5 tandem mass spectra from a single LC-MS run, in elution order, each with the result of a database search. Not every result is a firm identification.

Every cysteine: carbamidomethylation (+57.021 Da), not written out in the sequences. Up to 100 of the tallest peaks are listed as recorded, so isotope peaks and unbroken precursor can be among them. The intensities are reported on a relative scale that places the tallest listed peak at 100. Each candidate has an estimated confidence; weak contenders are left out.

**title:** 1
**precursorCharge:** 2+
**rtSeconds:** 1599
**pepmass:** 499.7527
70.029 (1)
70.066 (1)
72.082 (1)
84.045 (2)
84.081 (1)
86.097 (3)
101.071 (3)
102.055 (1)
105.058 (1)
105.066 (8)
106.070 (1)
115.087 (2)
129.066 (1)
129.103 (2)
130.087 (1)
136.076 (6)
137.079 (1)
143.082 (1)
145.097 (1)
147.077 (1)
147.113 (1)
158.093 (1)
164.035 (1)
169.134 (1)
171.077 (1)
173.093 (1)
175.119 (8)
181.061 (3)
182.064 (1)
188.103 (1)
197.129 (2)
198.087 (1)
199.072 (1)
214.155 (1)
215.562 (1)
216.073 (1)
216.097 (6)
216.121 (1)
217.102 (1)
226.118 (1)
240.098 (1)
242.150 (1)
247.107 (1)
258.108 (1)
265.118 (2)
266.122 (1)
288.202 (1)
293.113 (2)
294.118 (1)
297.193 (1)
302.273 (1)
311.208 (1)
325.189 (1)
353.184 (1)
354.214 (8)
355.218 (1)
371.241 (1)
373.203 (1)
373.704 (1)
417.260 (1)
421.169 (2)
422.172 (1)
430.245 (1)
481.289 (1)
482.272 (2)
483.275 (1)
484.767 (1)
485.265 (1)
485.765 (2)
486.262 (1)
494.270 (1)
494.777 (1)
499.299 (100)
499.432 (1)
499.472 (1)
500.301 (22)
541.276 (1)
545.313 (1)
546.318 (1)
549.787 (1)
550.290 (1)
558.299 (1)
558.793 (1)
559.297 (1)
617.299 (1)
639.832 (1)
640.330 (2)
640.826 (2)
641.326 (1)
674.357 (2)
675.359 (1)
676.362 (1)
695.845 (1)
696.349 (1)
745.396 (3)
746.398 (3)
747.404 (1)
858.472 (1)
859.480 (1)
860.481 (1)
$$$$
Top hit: unidentified

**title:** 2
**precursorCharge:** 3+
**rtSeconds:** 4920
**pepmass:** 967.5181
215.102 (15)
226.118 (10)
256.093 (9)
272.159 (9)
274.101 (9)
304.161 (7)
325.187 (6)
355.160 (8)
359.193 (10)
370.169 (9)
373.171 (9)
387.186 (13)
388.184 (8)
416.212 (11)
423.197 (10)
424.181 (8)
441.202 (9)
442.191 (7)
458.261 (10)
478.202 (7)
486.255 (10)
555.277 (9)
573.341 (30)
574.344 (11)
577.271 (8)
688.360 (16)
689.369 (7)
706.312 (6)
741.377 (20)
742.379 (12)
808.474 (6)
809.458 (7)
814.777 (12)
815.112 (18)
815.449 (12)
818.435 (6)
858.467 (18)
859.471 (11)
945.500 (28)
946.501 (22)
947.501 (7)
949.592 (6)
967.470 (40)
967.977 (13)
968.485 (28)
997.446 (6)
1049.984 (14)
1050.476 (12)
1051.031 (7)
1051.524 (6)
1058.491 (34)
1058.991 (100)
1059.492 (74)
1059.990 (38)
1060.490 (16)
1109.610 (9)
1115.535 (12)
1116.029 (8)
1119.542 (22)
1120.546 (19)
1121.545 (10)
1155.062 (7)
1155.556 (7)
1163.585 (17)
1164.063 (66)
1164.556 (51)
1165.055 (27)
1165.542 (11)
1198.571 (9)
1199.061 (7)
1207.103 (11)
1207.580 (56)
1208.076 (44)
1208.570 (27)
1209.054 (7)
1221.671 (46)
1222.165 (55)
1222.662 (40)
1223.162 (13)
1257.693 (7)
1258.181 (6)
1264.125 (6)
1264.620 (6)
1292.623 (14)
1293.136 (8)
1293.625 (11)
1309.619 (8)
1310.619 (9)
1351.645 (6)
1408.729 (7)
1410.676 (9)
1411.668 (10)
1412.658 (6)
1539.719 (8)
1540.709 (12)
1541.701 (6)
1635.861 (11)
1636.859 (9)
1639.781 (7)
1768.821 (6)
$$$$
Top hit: AAGSTAPQVQQLLGAVDEDKIGTYAIGVK
Confidence: 0.90
Ion assignments: b(5)-H2O 370.169; b(5) 388.184; b(6)-H2O 441.202; y(8) 808.474; y(16)^2+ 818.435; y(23)^2+ 1221.671; y(23)^2+ isotope 1222.165; y(23)^2+ 2nd isotope 1222.662; y(23)^2+ 3rd isotope 1223.162; y(13) 1408.729; y(16) 1635.861; y(16) isotope 1636.859

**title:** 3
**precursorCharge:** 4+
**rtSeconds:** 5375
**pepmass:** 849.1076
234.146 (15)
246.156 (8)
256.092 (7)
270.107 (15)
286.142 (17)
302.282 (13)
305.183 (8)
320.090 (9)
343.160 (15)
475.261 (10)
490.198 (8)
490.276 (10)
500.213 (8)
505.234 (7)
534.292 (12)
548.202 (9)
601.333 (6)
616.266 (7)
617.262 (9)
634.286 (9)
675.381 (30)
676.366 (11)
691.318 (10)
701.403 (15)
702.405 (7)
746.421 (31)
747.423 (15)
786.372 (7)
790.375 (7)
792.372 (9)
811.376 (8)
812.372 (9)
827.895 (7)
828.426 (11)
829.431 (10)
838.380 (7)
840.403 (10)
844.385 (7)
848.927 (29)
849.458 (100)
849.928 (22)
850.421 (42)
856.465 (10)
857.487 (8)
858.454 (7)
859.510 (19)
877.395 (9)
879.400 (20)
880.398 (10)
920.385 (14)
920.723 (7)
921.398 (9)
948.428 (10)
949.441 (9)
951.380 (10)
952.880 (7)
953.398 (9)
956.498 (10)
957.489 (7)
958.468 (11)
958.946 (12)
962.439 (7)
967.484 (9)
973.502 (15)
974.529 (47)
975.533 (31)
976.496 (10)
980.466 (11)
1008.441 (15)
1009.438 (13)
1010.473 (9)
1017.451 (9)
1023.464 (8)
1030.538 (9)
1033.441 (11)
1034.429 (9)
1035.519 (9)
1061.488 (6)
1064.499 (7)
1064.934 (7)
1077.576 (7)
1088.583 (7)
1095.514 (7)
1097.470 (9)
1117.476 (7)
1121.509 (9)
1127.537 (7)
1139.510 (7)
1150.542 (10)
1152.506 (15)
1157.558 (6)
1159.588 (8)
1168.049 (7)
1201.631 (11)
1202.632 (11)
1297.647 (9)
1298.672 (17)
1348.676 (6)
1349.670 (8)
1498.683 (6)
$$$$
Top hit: not identified
Part of the spectrum fits: DLGM(+15.99)DPSTYTVM(+15.99)NLDLASLNSVR/3 at m/z 848.74, with b(3) 286.142; y(4) 475.261; b(5) 548.202; y(6) 675.381; y(7) 746.421; y(9) 974.529

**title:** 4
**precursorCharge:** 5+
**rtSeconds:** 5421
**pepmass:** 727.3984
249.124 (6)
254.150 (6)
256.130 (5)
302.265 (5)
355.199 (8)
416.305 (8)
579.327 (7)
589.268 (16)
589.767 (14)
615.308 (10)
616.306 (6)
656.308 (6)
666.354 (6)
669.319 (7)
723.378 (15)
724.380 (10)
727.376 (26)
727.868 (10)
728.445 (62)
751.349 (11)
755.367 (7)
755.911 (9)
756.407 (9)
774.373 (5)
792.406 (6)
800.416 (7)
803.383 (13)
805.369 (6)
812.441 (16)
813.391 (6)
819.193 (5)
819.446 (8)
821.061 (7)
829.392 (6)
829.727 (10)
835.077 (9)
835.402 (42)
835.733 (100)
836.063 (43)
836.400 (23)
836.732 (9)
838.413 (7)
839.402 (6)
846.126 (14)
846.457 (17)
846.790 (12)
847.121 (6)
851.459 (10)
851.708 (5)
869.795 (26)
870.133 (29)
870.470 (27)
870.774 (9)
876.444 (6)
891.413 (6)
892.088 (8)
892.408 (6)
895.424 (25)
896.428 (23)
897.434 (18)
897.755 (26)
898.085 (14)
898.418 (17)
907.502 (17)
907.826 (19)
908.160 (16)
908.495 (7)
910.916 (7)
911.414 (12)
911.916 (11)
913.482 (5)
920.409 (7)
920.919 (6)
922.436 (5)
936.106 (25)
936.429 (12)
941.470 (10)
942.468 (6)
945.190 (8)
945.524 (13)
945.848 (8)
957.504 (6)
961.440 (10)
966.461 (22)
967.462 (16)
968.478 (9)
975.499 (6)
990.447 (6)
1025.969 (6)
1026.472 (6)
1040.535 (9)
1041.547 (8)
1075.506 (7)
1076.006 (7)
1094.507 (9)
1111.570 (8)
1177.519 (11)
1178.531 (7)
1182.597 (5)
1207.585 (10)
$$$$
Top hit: TLQQESLLLATVDRELAQLALSHQTEVNDLRK
Confidence: 0.90
Ion assignments: y(3) 416.305; b(6)-H2O 669.319; y(13)^2+ 755.911; y(13)^2+ isotope 756.407; b(7) 800.416; y(14)^2+ 812.441; y(22)^3+ 846.126; y(22)^3+ isotope 846.457; y(22)^3+ 2nd isotope 846.790; y(22)^3+ 3rd isotope 847.121; y(23)^3+ 869.795; y(23)^3+ isotope 870.133; y(23)^3+ 2nd isotope 870.470; y(24)^3+ 907.502; b(8) 913.482; y(25)^3+ 945.190; y(25)^3+ isotope 945.524; y(8)-NH3 957.504

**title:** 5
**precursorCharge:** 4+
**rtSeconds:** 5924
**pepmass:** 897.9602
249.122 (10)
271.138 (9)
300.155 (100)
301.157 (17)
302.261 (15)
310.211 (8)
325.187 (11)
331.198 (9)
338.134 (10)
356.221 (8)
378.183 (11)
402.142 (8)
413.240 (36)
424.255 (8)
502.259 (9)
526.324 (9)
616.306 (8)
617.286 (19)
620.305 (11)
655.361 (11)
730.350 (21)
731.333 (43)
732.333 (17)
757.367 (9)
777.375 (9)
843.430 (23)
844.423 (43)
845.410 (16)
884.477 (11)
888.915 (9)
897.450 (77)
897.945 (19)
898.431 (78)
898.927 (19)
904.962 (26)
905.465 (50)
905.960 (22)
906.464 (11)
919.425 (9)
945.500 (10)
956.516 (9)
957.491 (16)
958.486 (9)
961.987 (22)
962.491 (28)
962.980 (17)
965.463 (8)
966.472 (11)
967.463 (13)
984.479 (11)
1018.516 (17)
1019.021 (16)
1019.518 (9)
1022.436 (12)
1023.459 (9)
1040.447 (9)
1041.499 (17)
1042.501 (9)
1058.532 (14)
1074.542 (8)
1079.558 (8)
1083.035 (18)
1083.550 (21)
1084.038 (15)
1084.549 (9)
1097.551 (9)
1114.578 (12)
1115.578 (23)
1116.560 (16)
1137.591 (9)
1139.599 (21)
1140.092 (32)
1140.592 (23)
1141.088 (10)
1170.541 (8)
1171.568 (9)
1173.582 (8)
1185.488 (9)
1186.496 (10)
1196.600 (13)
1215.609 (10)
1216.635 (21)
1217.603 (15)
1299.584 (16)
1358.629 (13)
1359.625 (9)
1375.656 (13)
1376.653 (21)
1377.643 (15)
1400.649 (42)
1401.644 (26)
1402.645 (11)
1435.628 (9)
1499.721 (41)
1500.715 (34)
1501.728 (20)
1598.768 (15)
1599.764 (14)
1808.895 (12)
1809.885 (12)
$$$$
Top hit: not identified

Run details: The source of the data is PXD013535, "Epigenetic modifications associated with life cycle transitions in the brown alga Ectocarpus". The sample material stems from Ectocarpus siliculosus. Recorded for this sample: strain: Ec32; material: histones from isolated nuclei; extract: acid-extracted histones, SDS-PAGE gel band, protease digest. Proteolytic enzyme: trypsin. Instrument used: Q Exactive HF-X. Fragmentation used: HCD.